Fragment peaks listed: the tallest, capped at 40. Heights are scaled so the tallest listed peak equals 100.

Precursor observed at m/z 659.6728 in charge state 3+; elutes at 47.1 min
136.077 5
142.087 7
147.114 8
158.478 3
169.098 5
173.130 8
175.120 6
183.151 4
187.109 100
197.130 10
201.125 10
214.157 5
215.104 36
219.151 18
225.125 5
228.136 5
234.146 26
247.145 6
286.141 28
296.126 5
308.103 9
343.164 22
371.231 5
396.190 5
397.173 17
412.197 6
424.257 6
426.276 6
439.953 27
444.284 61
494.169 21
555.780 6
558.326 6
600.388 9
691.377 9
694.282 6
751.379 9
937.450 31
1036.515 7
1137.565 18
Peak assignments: 147.114 y1; 234.146 y2; 444.284 y4; 600.388 y5; 751.379 y6; 937.450 y8; 1036.515 y9; 1137.565 y10; 215.104 b2; 343.164 b3; 426.276 y4-H2O; 187.109 a2; 173.130 VT-CO internal; 201.125 VT internal; 228.136 VQ internal; 286.141 IGD internal; 308.103 C(triox)R internal; 494.169 GEC(triox)R internal
Best hit: DVQIGDIVTVGEC(triox)RPLSK
Confidence: probable
Modifications: trioxidation on C13
Molecular formula: C82H141N23O31S
Error: +4.1 ppm
Backbone bonds with an ion: 10 of 17
From protein: Small ribosomal subunit protein uS17 (RPS11, P62280)
Protein positions: 119-136
Organism: Homo sapiens
Residues the ladder does not order: D1-V2, I4-V8, G11-E12, P15-L16

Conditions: Source organism: Homo sapiens. Experimental condition: strain: Flp-In T-REx HEK293; material: cell lysate; genotype: stable expression of EGFP-CALCOCO1; treatment: bait: EGFP-CALCOCO1; extract: GFP immunoprecipitate. Digestion protease: trypsin. Recorded with HCD fragmentation (instrument: Q Exactive).